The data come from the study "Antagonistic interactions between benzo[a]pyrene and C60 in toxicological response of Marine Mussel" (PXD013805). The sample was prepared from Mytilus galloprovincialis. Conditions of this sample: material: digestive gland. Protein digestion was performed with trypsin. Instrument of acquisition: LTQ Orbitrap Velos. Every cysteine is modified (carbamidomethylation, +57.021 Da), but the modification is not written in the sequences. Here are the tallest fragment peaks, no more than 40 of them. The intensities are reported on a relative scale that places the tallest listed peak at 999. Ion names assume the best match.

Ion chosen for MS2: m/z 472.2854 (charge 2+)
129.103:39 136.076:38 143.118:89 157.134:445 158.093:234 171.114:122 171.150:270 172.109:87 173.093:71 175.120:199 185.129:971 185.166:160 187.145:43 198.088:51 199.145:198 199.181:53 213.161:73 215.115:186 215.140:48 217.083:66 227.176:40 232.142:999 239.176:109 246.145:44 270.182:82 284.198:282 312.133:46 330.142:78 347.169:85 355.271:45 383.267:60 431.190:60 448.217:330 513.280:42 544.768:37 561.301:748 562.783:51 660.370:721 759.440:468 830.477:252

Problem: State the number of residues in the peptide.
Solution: 9 residues long.

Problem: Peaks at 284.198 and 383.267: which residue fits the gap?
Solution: The match is valine (V): gap 99.069, residue mass 99.068.

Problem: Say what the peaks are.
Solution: 175.12 y1, 232.14 y2, 347.17 y3, 448.22 y4, 561.30 y5, 660.37 y6, 759.44 y7, 830.48 y8, 185.13 b2, 284.20 b3, 383.27 b4, 158.09 y1-NH3, 215.12 y2-NH3, 330.14 y3-NH3, 431.19 y4-NH3, 157.13 a2, 355.27 a4, 143.12 AV-CO internal, 171.11 AV internal, 171.15 VV-CO internal, 185.17 VI-CO internal, 187.15 IT-CO internal, 199.15 VV internal, 213.16 VI internal, 215.14 IT internal, 217.08 TD internal, 270.18 AVV internal

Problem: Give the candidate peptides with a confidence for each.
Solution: IAVVITDGR, probability 0.99